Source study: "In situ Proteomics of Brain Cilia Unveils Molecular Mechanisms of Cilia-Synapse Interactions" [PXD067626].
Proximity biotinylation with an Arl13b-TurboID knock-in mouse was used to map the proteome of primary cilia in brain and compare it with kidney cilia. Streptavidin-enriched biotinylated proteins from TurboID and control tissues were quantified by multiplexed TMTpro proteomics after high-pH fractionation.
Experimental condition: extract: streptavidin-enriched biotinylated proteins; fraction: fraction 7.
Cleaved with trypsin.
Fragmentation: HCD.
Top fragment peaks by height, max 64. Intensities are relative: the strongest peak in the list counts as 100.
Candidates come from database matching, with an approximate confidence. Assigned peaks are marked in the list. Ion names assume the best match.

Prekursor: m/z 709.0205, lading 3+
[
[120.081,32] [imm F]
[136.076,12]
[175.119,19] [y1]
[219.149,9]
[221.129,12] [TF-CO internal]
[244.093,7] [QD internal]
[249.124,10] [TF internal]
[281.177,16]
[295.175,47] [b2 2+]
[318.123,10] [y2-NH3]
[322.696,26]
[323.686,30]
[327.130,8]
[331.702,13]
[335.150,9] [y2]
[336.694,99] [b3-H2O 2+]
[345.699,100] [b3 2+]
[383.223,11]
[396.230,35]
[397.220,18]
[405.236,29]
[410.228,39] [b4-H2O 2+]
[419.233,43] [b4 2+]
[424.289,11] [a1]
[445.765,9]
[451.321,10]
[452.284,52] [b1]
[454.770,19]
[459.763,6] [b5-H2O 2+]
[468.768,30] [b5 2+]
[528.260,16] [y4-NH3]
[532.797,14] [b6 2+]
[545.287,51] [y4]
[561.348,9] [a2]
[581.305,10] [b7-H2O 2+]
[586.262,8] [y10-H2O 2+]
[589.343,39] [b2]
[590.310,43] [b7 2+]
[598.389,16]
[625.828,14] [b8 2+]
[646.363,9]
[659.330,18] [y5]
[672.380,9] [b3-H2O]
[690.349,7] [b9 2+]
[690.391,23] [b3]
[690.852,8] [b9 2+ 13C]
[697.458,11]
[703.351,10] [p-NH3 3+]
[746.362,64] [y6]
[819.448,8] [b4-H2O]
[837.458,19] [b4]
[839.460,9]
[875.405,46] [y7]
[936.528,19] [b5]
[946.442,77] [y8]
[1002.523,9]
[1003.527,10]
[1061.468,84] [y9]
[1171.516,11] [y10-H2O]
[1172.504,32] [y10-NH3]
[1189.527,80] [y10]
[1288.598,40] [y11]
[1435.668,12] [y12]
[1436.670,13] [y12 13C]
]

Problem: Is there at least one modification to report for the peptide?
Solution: Yes. What should be reported: a TMTpro tag on the N-terminus and carbamidomethylation on C14.

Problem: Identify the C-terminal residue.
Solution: The residue is arginine (R).

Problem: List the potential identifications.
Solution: (tmtpro)-FHTFVQDAESNPLC(cam)R (99%)

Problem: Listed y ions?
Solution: y1, y2, y4, y5, y6, y7, y8, y9, y10, y11 and y12.